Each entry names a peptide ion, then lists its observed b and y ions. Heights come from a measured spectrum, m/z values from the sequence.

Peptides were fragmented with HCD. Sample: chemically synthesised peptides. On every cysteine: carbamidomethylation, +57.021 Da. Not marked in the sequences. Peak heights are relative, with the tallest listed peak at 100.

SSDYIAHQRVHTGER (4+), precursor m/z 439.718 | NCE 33
{175.071, 11} = b(2)+
{175.119, 9} = y(1)+
{231.619, 1} = y(4)++
{290.098, 2} = b(3)+
{300.148, 1} = y(5)++
{304.162, 1} = y(2)+
{349.683, 1} = y(6)++
{361.183, 3} = y(3)+
{373.864, 12} = y(9)+++
{397.543, 13} = y(10)+++
{427.733, 5} = y(7)++
{435.237, 11} = y(11)+++
{453.162, 1} = b(4)+
{462.231, 6} = y(4)+
{489.592, 14} = y(12)+++
{491.762, 19} = y(8)++
{527.934, 13} = y(13)+++
{556.945, 9} = y(14)+++
{560.292, 43} = y(9)++
{579.289, 1} = b(10)++
{595.810, 100} = y(10)++
{599.290, 5} = y(5)+
{652.353, 39} = y(11)++
{698.358, 3} = y(6)+
{733.884, 11} = y(12)++
{791.398, 3} = y(13)++

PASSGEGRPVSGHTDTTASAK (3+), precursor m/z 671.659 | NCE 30
{147.113, 8} = y(1)+
{169.097, 26} = b(2)+
{256.129, 10} = b(3)+
{305.182, 6} = y(3)+
{371.678, 4} = b(8)++
{610.294, 7} = b(13)++
{742.876, 12} = y(15)++
{794.389, 6} = y(8)+
{835.908, 15} = y(17)++
{879.424, 19} = y(18)++
{898.414, 5} = b(19)++
{922.940, 100} = y(19)++
{958.459, 37} = y(20)++

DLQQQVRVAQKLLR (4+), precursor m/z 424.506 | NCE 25
{175.119, 2} = y(1)+
{229.118, 17} = b(2)+
{265.195, 1} = y(4)++
{288.203, 4} = y(2)+
{328.554, 2} = y(8)+++
{329.224, 1} = y(5)++
{357.177, 2} = b(3)+
{361.577, 4} = y(9)+++
{364.742, 1} = y(6)++
{401.287, 7} = y(3)+
{404.263, 11} = y(10)+++
{414.277, 1} = y(7)++
{446.949, 43} = y(11)+++
{485.235, 1} = b(4)+
{489.635, 100} = y(12)+++
{492.327, 7} = y(8)++
{527.330, 3} = y(13)+++
{529.382, 4} = y(4)+
{541.861, 6} = y(9)++
{605.891, 12} = y(10)++
{657.441, 2} = y(5)+
{669.920, 4} = y(11)++
{728.478, 1} = y(6)+
{827.546, 1} = y(7)+

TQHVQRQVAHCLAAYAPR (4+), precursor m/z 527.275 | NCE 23
{175.119, 3} = y(1)+
{230.114, 19} = b(2)+
{253.640, 6} = y(4)++
{272.172, 8} = y(2)+
{289.158, 4} = y(5)++
{324.677, 4} = y(6)++
{343.209, 15} = y(3)+
{367.172, 6} = b(3)+
{449.223, 52} = b(11)+++
{461.234, 13} = y(8)++
{466.241, 6} = b(4)+
{486.918, 69} = b(12)+++
{489.267, 4} = b(8)++
{504.933, 10} = y(13)+++
{506.272, 40} = y(4)+
{510.597, 67} = b(13)+++
{534.276, 27} = b(14)+++
{547.619, 9} = y(14)+++
{577.309, 56} = y(5)+
{580.642, 15} = y(15)+++
{593.315, 22} = b(10)++
{612.309, 11} = b(16)+++
{626.329, 100} = y(16)+++
{648.346, 78} = y(6)+
{673.331, 18} = b(11)++
{729.873, 7} = b(12)++
{761.430, 8} = y(7)+
{765.391, 12} = b(13)++
{800.910, 9} = b(14)++

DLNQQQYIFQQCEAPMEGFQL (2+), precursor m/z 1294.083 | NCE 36
{132.102, 7} = y(1)+
{229.118, 11} = b(2)+
{260.160, 25} = y(2)+
{343.161, 13} = b(3)+
{407.229, 7} = y(3)+
{471.220, 21} = b(4)+
{593.293, 9} = y(5)+
{599.278, 21} = b(5)+
{727.337, 20} = b(6)+
{821.386, 100} = y(7)+
{890.400, 39} = b(7)+
{892.423, 24} = y(8)+
{1003.484, 13} = b(8)+